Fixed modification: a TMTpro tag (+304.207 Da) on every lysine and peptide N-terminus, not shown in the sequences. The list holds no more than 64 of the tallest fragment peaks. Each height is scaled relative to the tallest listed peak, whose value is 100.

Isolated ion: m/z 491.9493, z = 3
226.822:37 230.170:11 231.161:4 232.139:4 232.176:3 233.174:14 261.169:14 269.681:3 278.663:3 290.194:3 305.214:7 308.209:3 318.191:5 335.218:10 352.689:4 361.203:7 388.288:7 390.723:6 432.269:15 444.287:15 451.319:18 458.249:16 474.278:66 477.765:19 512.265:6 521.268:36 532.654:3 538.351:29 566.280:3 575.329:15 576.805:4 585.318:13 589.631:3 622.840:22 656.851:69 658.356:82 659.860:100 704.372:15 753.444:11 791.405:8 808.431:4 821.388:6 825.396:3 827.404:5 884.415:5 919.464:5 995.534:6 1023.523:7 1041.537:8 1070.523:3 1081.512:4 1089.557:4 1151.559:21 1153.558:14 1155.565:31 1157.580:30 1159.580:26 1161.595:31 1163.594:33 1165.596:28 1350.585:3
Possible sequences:
- RMESQSK, probability 95%
PTMs: only the fixed ones | Molecular formula: C49[13C]14H110N14[15N]4O19S | Calculated mass: 1472.8266 Da | Precursor mass error: -0.4 ppm | Matched intensity: 16% | Bond coverage: 5 of 6 | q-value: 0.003 | Protein: L-glutamate gamma-semialdehyde dehydrogenase (putA, Q6MNK1) | Protein positions: 18-24 | Protein's organism: Bdellovibrio bacteriovorus | Neutral mass: 1472.826 Da
Fragment matches: 451.32 is y1, 538.35 is y2, 269.68 is y2²⁺, 753.44 is y4, 231.16 is b1²⁺, 361.20 is b3²⁺, 808.43 is b4, 1023.52 is b6, 512.27 is b6²⁺, 261.17 is y2-NH3²⁺, 575.33 is b2-NH3, 704.37 is b3-NH3, 352.69 is b3-NH3²⁺, 791.41 is b4-NH3, 919.46 is b5-NH3, 305.21 is whole tag

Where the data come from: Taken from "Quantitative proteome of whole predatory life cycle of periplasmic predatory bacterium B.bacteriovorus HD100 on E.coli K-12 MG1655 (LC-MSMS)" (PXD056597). Organism of origin: Bdellovibrio bacteriovorus HD100. Digestion was done with trypsin. The data come from Orbitrap Fusion Lumos.